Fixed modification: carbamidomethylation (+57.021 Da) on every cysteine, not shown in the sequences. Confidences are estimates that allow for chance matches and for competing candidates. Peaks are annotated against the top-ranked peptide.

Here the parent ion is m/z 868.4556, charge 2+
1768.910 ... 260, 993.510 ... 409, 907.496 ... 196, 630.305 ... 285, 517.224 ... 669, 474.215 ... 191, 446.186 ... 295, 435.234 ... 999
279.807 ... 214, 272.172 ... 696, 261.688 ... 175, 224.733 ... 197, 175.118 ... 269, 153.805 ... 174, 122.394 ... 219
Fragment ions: 435.234 -> y3 | 272.172 -> y2 | 517.224 -> b5 | 993.510 -> y8 | 446.186 -> b4 | 630.305 -> b6 | 175.118 -> y1
Proposed sequence: (+43.01)-SLSDALISLQMVYPR (prob. 0.90)
Mods: carbamylation on the N-terminus
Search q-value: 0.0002
From protein: Nck-associated protein 1 (NCKAP1, Q9Y2A7)
Location: 202-216
Taxon: Homo sapiens
Residues whose order the peaks leave open: S1-D4, S8-V12

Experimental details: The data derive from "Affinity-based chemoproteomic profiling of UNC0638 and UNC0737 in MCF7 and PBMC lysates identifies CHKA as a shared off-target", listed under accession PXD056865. Sampled organism(s): Homo sapiens. Recorded for this sample: strain: MCF7; material: whole cell lysate; extract: affinity pull-down on immobilised UNC0965 (biotinylated UNC0638). The protease used was trypsin. These spectra were measured on Q Exactive. The peak lists were processed by MaxQuant, which moves fragments of known charge to their 1+ m/z.